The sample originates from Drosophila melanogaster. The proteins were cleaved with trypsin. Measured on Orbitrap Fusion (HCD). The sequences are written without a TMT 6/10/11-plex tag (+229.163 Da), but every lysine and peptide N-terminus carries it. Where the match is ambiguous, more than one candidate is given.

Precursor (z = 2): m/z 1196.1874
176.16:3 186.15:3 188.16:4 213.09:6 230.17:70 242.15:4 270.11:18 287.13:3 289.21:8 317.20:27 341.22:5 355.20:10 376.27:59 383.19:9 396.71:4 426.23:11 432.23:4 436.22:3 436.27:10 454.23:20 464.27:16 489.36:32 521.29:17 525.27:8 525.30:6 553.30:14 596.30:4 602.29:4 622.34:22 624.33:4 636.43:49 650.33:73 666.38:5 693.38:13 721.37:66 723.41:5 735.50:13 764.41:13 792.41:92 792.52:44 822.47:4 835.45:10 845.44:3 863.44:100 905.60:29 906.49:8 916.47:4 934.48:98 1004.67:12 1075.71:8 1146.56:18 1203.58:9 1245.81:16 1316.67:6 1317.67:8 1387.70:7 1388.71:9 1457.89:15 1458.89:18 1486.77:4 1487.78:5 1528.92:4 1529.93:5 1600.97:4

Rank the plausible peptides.
SFGEAAAAPDGLAVLGVFLK
ID confidence: 0.99

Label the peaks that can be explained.
376.27 is y1 +K | 489.36 is y2 +L | 636.43 is y3 +F | 735.50 is y4 +V | 792.52 is y5 +G | 905.60 is y6 +L | 1004.67 is y7 +V | 1075.71 is y8 +A | 1245.81 is y10 +GL | 1457.89 is y12 +PD | 1528.92 is y13 +A | 317.20 is b1 +S | 464.27 is b2 +F | 521.29 is b3 +G | 650.33 is b4 +E | 721.37 is b5 +A | 792.41 is b6 +A | 863.44 is b7 +A | 934.48 is b8 +A | 1146.56 is b10 +PD | 1203.58 is b11 +G | 1316.67 is b12 +L | 1387.70 is b13 +A | 1486.77 is b14 +V | 845.44 is b7-H2O | 916.47 is b8-H2O | 289.21 is a1 | 436.27 is a2 | 622.34 is a4 | 693.38 is a5 | 764.41 is a6 | 835.45 is a7 | 906.49 is a8 | 213.09 is internal PD | 242.15 is internal GLA | 270.11 is internal PDG | 341.22 is internal GLAV | 383.19 is internal PDGL | 454.23 is internal PDGLA | 553.30 is internal PDGLAV | 230.17 is whole tag | 1317.67 is b12+i | 1388.71 is b13+i | 1458.89 is y12+i | 1487.78 is b14+i | 1529.93 is y13+i